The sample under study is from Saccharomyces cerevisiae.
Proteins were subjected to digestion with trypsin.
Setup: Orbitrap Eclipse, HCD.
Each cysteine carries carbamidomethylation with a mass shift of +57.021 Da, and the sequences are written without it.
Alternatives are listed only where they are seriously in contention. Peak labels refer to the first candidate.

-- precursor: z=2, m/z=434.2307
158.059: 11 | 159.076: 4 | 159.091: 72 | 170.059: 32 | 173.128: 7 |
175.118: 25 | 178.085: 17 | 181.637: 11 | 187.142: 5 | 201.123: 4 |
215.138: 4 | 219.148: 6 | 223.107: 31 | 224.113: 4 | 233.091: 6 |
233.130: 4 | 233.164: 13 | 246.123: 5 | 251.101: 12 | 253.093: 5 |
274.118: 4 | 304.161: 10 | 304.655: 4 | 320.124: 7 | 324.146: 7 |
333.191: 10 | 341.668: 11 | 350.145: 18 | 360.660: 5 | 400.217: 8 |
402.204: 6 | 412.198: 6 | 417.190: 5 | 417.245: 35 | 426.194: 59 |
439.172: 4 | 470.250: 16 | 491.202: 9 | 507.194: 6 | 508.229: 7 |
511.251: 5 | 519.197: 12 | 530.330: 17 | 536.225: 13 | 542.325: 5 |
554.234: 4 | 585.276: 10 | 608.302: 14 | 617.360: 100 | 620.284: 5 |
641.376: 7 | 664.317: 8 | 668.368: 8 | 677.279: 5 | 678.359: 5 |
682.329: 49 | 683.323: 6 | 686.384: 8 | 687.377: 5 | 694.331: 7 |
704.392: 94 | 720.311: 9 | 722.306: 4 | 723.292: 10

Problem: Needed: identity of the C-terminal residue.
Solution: Arginine, symbol R.

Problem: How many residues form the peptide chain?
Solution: Residues: 7.

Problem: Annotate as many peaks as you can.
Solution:
- y5, 617.36
- y6, 704.39
- y3, 417.25
- a2, 223.11
- y1, 175.12
- y4, 530.33
- b2, 251.10
- y2, 304.16
- y3-NH3, 400.22
- y6-H2O, 686.38
- b3-H2O, 320.12
- b2-H2O, 233.09

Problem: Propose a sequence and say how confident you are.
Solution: YSSILER
Certainty: secure

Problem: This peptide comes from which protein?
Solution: Polyprenal reductase (DFG10, P40526), residues 52 to 58.

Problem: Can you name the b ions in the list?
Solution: b2.

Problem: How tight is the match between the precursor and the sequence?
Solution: With a calculated m/z of 434.2322, the error comes to -3.4 ppm.

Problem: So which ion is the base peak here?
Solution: The annotation at m/z 617.360 is y5, which stands for the last 5 residues (SILER), charge 1+.